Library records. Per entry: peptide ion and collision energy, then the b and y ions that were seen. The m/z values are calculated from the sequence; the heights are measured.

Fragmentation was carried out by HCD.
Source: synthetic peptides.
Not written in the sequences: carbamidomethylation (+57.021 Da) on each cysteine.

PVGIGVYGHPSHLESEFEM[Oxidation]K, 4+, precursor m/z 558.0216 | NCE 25
mz:1349.604 int:3 = y11+
mz:931.923 int:31 = y16++
mz:915.376 int:14 = y7+
mz:903.944 int:7 = b17++
mz:853.878 int:37 = y14++
mz:830.410 int:3 = b16++
mz:786.334 int:19 = y6+
mz:772.346 int:20 = y13++
mz:743.835 int:4 = y12++
mz:711.342 int:33 = y19+++
mz:678.319 int:100 = y18+++
mz:675.306 int:37 = y11++
mz:659.312 int:10 = y17+++
mz:657.851 int:3 = b13++
mz:645.979 int:3 = b18+++
mz:621.617 int:31 = y16+++
mz:602.965 int:3 = b17+++
mz:601.309 int:18 = b12++
mz:570.259 int:9 = y4+
mz:569.587 int:7 = y14+++
mz:553.942 int:6 = b16+++
mz:523.324 int:8 = b6+
mz:515.233 int:2 = y13+++
mz:514.734 int:6 = y8++
mz:510.928 int:7 = b15+++
mz:496.226 int:3 = y12+++
mz:481.917 int:30 = b14+++
mz:440.737 int:14 = b9++
mz:424.255 int:3 = b5+
mz:401.209 int:6 = b12+++
mz:367.234 int:4 = b4+
mz:294.148 int:12 = y2+
mz:254.150 int:4 = b3+
mz:197.128 int:23 = b2+
mz:147.113 int:3 = y1+

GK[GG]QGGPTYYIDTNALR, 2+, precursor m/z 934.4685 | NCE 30
mz:1568.770 int:31 = y14+
mz:1440.712 int:100 = y13+
mz:1383.690 int:40 = y12+
mz:1326.669 int:72 = y11+
mz:1229.616 int:10 = y10+
mz:1179.579 int:7 = b10+
mz:1128.568 int:43 = y9+
mz:1066.495 int:8 = b9+
mz:965.505 int:100 = y8+
mz:905.958 int:9 = y15++
mz:903.432 int:19 = b8+
mz:802.442 int:57 = y7+
mz:784.889 int:10 = y14++
mz:740.369 int:8 = b7+
mz:689.358 int:61 = y6+
mz:663.838 int:4 = y11++
mz:574.331 int:75 = y5+
mz:542.268 int:25 = b5+
mz:485.247 int:17 = b4+
mz:473.283 int:14 = y4+
mz:428.225 int:63 = b3+
mz:359.240 int:10 = y3+
mz:300.167 int:47 = b2+
mz:288.203 int:8 = y2+
mz:175.119 int:22 = y1+

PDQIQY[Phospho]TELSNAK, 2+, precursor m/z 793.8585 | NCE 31
mz:1489.657 int:5 = y12+
mz:1374.630 int:2 = y11+
mz:1246.572 int:32 = y10+
mz:1168.492 int:5 = b9+
mz:1133.487 int:33 = y9+
mz:1055.408 int:9 = b8+
mz:1005.429 int:40 = y8+
mz:825.318 int:9 = b6+
mz:762.399 int:22 = y7+
mz:661.352 int:12 = y6+
mz:623.789 int:6 = y10++
mz:582.288 int:7 = b5+
mz:567.247 int:6 = y9++
mz:532.309 int:15 = y5+
mz:454.230 int:23 = b4+
mz:419.225 int:31 = y4+
mz:341.146 int:100 = b3+
mz:332.193 int:13 = y3+
mz:218.150 int:9 = y2+
mz:213.087 int:21 = b2+
mz:147.113 int:11 = y1+

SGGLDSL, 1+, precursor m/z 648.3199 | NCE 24
mz:561.288 int:3 = y6+
mz:517.225 int:71 = b6+
mz:504.266 int:12 = y5+
mz:447.245 int:5 = y4+
mz:430.193 int:100 = b5+
mz:334.161 int:17 = y3+
mz:315.166 int:36 = b4+
mz:219.134 int:3 = y2+
mz:202.082 int:7 = b3+
mz:145.061 int:1 = b2+
mz:132.102 int:7 = y1+

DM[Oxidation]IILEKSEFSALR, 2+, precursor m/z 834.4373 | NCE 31
mz:1405.805 int:7 = y12+
mz:1292.721 int:37 = y11+
mz:1179.637 int:100 = y10+
mz:1066.553 int:76 = y9+
mz:937.510 int:58 = y8+
mz:809.415 int:60 = y7+
mz:776.924 int:8 = y13++
mz:731.364 int:3 = b6+
mz:722.383 int:13 = y6+
mz:703.406 int:16 = y12++
mz:646.864 int:26 = y11++
mz:602.322 int:6 = b5+
mz:593.341 int:16 = y5+
mz:590.322 int:13 = y10++
mz:533.780 int:5 = y9++
mz:489.238 int:29 = b4+
mz:469.259 int:2 = y8++
mz:446.272 int:6 = y4+
mz:376.154 int:80 = b3+
mz:359.240 int:2 = y3+
mz:263.070 int:91 = b2+
mz:175.119 int:9 = y1+

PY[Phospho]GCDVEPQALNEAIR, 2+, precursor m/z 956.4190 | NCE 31
mz:1571.748 int:11 = y14+
mz:1514.727 int:3 = y13+
mz:1354.696 int:8 = y12+
mz:1310.512 int:1 = b11+
mz:1239.669 int:14 = y11+
mz:1197.428 int:2 = b10+
mz:1140.601 int:31 = y10+
mz:1126.391 int:2 = b9+
mz:1011.558 int:100 = y9+
mz:914.505 int:4 = y8+
mz:901.280 int:23 = b7+
mz:786.447 int:10 = y7+
mz:772.237 int:11 = b6+
mz:715.410 int:10 = y6+
mz:673.169 int:35 = b5+
mz:602.326 int:10 = y5+
mz:558.142 int:14 = b4+
mz:488.283 int:3 = y4+
mz:398.111 int:8 = b3+
mz:359.240 int:5 = y3+
mz:341.090 int:28 = b2+
mz:288.203 int:2 = y2+
mz:175.119 int:6 = y1+

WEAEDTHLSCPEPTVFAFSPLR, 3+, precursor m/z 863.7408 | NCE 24
mz:1455.584 int:48 = b12+
mz:1360.726 int:14 = y12+
mz:1229.489 int:29 = b10+
mz:1202.068 int:24 = y21++
mz:1137.547 int:71 = y20++
mz:1134.631 int:100 = y10+
mz:1102.028 int:14 = y19++
mz:1069.458 int:10 = b9+
mz:1037.578 int:14 = y9+
mz:982.427 int:10 = b8+
mz:950.415 int:5 = b16++
mz:936.530 int:24 = y8+
mz:876.880 int:14 = b15++
mz:837.462 int:81 = y7+
mz:827.346 int:14 = b14++
mz:760.882 int:10 = y13++
mz:728.296 int:38 = b12++
mz:690.393 int:33 = y6+
mz:680.867 int:29 = y12++
mz:619.356 int:38 = y5+
mz:615.248 int:10 = b10++
mz:567.819 int:67 = y10++
mz:472.288 int:19 = y4+
mz:385.256 int:14 = y3+
mz:316.129 int:24 = b2+

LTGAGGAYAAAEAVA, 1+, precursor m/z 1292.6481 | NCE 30
mz:1203.600 int:6 = b14+
mz:1104.532 int:35 = b13+
mz:1033.495 int:48 = b12+
mz:904.452 int:45 = b11+
mz:833.415 int:90 = b10+
mz:762.378 int:100 = b9+
mz:528.278 int:50 = b7+
mz:457.241 int:2 = b6+
mz:272.160 int:4 = b3+
mz:215.139 int:4 = b2+

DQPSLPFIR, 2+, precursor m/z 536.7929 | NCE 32
mz:829.493 int:100 = y7+
mz:732.440 int:18 = y6+
mz:645.408 int:10 = y5+
mz:532.324 int:41 = y4+
mz:435.271 int:1 = y3+
mz:415.250 int:33 = y7++
mz:288.203 int:1 = y2+
mz:266.666 int:1 = y4++
mz:244.093 int:27 = b2+
mz:175.119 int:8 = y1+